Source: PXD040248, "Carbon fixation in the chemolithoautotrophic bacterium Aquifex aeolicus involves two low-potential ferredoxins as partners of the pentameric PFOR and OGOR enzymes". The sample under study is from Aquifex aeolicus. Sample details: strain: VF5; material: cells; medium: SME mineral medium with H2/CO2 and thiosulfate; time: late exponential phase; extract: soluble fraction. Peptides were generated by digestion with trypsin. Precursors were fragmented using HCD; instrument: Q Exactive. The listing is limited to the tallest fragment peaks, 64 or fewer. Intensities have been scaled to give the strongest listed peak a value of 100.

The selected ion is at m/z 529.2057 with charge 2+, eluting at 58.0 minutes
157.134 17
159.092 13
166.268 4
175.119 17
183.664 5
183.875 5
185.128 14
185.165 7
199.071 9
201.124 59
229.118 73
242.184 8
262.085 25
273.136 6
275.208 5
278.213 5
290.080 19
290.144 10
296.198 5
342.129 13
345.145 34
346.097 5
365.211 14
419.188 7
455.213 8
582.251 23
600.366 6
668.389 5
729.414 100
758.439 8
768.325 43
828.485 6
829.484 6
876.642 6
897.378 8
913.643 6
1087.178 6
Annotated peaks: y(1) +R = 175.119 | y(2) +D = 290.144 | y(3) +E = 419.188 | y(4) +Y = 582.251 | y(5) +W = 768.325 | y(6) +E = 897.378 | b(2) +C[Carbamidomethyl]E = 290.080 | a(2) = 262.085 | Imm-W = 159.092
Possible sequences:
- C[Carbamidomethyl]EWYEDR (99%)
Modified residues: carbamidomethylation on C1; Matched intensity: 27%; Bonds covered: 6 of 6; Species: Aquifex aeolicus; Measured neutral mass: 1056.397 Da; Order taken from the database: none